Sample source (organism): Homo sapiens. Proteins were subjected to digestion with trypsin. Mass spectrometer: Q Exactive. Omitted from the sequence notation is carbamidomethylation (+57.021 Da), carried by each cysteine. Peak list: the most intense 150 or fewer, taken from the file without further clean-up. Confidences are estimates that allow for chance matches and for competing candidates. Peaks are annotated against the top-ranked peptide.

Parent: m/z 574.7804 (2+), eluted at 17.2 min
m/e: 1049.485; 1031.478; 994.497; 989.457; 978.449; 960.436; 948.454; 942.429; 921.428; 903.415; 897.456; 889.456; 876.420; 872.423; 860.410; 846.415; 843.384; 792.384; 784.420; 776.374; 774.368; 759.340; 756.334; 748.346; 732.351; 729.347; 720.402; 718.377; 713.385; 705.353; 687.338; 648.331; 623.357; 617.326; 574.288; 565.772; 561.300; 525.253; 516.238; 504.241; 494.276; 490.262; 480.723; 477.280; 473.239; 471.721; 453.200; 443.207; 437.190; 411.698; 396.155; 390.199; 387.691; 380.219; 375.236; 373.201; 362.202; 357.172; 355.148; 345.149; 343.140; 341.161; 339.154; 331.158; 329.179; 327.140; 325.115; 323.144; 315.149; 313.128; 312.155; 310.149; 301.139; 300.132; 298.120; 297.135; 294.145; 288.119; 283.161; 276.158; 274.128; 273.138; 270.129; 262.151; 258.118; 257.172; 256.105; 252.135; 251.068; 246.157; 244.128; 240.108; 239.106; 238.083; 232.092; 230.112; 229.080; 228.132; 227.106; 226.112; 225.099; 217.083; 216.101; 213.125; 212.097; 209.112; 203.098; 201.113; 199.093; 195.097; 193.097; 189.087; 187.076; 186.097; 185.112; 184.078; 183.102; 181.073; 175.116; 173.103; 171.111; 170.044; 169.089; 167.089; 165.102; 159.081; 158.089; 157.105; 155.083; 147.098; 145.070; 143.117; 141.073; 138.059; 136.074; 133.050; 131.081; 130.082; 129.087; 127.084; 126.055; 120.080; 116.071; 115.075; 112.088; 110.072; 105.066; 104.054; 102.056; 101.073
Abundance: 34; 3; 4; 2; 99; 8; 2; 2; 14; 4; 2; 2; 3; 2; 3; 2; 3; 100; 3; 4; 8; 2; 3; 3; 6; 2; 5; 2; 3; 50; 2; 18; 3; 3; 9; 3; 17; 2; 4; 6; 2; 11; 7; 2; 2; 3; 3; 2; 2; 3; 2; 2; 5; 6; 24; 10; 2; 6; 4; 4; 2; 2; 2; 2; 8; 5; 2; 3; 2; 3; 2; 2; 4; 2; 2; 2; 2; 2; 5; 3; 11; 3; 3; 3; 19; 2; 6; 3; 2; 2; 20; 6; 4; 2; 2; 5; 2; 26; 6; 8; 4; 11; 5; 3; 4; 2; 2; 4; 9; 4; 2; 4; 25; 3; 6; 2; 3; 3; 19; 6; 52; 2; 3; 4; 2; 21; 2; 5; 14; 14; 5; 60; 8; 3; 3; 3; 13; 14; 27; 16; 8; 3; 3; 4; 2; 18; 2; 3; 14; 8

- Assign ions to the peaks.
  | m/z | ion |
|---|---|
| 175.116 | y1 +R |
| 375.236 | y3 +TV |
| 490.262 | y4 +D |
| 561.300 | y5 +A |
| 648.331 | y6 +S |
| 705.353 | y7 +G |
| 792.384 | y8 +S |
| 921.428 | y9 +E |
| 978.449 | y10 +G |
| 1049.485 | y11 +A |
| 171.111 | b2 +VA |
| 228.132 | b3 +G |
| 473.239 | y4-NH3 |
| 687.338 | y7-H2O |
| 774.368 | y8-H2O |
| 387.691 | y8-H2O 2+ |
| 903.415 | y9-H2O |
| 960.436 | y10-H2O |
| 480.723 | y10-H2O 2+ |
| 1031.478 | y11-H2O |
| 516.238 | y11-H2O 2+ |
| 143.117 | a2 |
| 565.772 | precursor-H2O 2+ |
| 189.087 | internal ES-CO |
| 217.083 | internal ES |
| 232.092 | internal SGS |
| 288.119 | internal ADT |
| 102.056 | imm(E) |
| 112.088 | imm(R-NH3) |

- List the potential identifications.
  #1 VAGESGSADTVR, probability 0.99

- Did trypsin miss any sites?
  Zero missed sites.